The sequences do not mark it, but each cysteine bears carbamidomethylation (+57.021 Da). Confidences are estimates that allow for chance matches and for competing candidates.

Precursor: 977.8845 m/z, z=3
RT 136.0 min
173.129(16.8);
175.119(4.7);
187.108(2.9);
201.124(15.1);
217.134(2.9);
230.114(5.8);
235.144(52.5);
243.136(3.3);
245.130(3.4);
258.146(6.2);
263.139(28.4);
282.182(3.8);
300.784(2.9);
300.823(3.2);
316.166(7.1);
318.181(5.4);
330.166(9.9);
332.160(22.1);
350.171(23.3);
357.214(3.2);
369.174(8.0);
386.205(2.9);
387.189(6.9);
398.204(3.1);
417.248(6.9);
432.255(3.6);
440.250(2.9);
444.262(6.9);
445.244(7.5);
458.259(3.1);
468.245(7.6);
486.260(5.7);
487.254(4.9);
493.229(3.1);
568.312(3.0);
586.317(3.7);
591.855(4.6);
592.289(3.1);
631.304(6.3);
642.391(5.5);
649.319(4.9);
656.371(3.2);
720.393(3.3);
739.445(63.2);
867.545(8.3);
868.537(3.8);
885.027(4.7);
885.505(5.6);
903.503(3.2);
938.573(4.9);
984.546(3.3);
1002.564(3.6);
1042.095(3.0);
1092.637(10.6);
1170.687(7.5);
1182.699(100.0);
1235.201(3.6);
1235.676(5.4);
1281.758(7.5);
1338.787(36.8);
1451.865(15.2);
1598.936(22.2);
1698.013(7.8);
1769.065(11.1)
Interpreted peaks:
| m/z | ion |
|---|---|
| 175.119 | y1+ |
| 432.255 | y4+ |
| 642.391 | y6+ |
| 739.445 | y7+ |
| 867.545 | y8+ |
| 938.573 | y9+ |
| 1182.699 | y11+ |
| 591.855 | y11++ |
| 1281.758 | y12+ |
| 1338.787 | y13+ |
| 1451.865 | y14+ |
| 1598.936 | y15+ |
| 1698.013 | y16+ |
| 1769.065 | y17+ |
| 885.027 | y17++ |
| 1042.095 | y20++ |
| 1092.637 | y21++ |
| 1170.687 | y23++ |
| 1235.201 | y24++ |
| 263.139 | b2+ |
| 350.171 | b3+ |
| 592.289 | b5+ |
| 649.319 | b6+ |
| 245.130 | b2-H2O+ |
| 332.160 | b3-H2O+ |
| 445.244 | b4-H2O+ |
| 631.304 | b6-H2O+ |
| 235.144 | a2+ |
| 173.129 | int. SL-CO |
| 187.108 | int. VS |
| 201.124 | int. SL |
| 230.114 | int. TQ |
| 258.146 | int. GVT |
| 316.166 | int. PFA |
| 318.181 | int. AVF |
| 330.166 | int. SLE |
| 357.214 | int. SVAV |
| 386.205 | int. GVTQ |
| 387.189 | int. SLEG |
| 417.248 | int. VAVF |
| 444.262 | int. PFAK |
Call: YVSLEGVTQSVAVFLGVPFAKPPLGSLR, 0.99
Elemental formula: C138H219N33O37
Calculated mass: 2930.6270 Da
Matched intensity: 86%
Bond coverage: 20 of 27
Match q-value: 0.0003
From protein: Liver carboxylesterase 1F (Ces1f, Q64573)
Neutral mass: 2930.632 Da

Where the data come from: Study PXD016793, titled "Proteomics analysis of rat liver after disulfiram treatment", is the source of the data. Taxonomy: Rattus norvegicus. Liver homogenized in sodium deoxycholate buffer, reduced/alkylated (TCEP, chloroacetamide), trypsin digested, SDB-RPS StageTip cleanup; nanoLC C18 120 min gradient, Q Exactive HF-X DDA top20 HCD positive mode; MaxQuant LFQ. Sample details: strain: Sprague-Dawley; material: liver; treatment: none (standard diet alone); dose: 0 mg/kg body weight; medium: standard diet; time: 12 weeks. Digestion enzyme: trypsin. The technique used to fragment the peptides was HCD.